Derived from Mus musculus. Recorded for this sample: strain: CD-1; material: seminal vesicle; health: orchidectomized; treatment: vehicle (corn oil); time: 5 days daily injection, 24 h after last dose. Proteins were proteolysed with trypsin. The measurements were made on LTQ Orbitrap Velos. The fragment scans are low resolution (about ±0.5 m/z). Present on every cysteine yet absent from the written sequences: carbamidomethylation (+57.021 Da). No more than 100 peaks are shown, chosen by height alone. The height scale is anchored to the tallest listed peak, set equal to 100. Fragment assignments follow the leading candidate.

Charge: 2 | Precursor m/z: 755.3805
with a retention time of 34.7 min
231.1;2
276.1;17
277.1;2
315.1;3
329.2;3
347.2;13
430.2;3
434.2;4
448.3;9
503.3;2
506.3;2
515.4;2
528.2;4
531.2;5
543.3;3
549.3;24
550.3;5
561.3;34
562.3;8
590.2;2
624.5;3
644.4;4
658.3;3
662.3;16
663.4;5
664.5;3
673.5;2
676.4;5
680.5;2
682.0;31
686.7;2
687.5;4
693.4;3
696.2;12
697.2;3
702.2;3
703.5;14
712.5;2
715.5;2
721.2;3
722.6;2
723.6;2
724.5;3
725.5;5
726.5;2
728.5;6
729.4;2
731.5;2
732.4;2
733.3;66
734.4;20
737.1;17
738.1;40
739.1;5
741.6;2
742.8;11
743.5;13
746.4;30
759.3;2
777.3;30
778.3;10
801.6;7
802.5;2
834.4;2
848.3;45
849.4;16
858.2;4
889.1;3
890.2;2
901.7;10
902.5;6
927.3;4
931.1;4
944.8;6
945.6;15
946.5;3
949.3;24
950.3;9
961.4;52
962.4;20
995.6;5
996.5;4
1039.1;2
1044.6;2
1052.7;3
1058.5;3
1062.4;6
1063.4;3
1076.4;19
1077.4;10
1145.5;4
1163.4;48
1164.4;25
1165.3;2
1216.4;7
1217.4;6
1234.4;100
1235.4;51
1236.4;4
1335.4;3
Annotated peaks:
1234.4 → y12
733.3 → y7
961.4 → y9
1235.4 → y12 isotope
1163.4 → y11
848.3 → y8
561.3 → y5
682.0 → y13++
746.4 → prec-H2O++
777.3 → b7
1164.4 → y11 isotope
549.3 → b5
949.3 → b9
734.4 → y7 isotope
962.4 → y9 isotope
1076.4 → y10
276.1 → y2 or b2
662.3 → b6
849.4 → y8 isotope
347.2 → y3 or b3
1077.4 → y10 isotope
778.3 → b7 isotope
448.3 → y4
950.3 → b9 isotope
562.3 → y5 isotope
1062.4 → b10
663.4 → b6 isotope
676.4 → y6
550.3 → b5 isotope
531.2 → b5-H2O
644.4 → b6-H2O
434.2 → b4
1063.4 → b10 isotope
1335.4 → b13
658.3 → y6-H2O
1058.5 → y10-H2O
430.2 → y4-H2O
543.3 → y5-H2O
834.4 → b8
1044.6 → b10-H2O
759.3 → b7-H2O
Suggested sequence: FKASDLDGDLTATR, 0.99
PTMs: none; Molecular formula: C64H104N18O24; Theoretical neutral mass: 1508.7471 Da; Precursor mass error: -0.4 ppm; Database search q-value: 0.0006; Source protein: Reticulocalbin-1 (Rcn1, Q05186); Position in protein: 169-182; Precursor neutral mass: 1508.746 Da; Residues whose order the peaks leave open: T11-T13